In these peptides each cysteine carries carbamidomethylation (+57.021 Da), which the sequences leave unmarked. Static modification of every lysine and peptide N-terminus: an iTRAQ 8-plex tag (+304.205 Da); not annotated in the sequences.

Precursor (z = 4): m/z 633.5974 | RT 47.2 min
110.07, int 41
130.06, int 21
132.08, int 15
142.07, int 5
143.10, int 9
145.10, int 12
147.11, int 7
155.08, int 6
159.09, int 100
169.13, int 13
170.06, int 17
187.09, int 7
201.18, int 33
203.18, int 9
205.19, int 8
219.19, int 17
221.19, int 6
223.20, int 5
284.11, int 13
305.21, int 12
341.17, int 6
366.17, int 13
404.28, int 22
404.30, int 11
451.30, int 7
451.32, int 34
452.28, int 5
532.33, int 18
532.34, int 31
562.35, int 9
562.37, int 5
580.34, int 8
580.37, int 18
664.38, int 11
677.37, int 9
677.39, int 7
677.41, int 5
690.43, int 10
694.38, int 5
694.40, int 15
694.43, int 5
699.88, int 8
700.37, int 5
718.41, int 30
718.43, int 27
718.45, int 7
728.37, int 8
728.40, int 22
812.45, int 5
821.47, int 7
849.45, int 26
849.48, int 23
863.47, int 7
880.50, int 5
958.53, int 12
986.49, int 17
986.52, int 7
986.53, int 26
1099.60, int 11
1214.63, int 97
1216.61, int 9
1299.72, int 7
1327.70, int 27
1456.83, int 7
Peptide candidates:
1) VQWMHIDLAGPVWNEK: very strong
Modified residues: only the fixed ones
Error: -0.4 ppm
Share of listed intensity explained: 54%
Bonds covered: 13 of 15
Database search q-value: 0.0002
Measured neutral mass: 2530.360 Da
Residues the ladder does not order: P11-W13
Peak identities: 451.32 y(1); 580.37 y(2); 694.40 y(3); 404.28 b(1); 532.34 b(2); 718.43 b(3); 849.45 b(4); 986.52 b(5); 1099.60 b(6); 1214.63 b(7); 1327.70 b(8); 699.88 b(9)++; 728.40 b(10)++; 562.35 y(2)-H2O; 677.39 y(3)-NH3; 863.47 y(4)-NH3; 1299.72 y(9)-H2O; 690.43 a(3); 821.47 a(4); 366.17 internal-HID; 110.07 imm. H; 159.09 imm. W

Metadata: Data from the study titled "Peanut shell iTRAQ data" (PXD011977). The sample was sourced from Arachis hypogaea. Conditions of this sample: run type: fraction series; material: shell; extract: high-pH reversed-phase peptide fraction; itraq channels: mixed treatment conditions. Enzymatic digestion was performed using trypsin. MS instrument: TripleTOF 5600.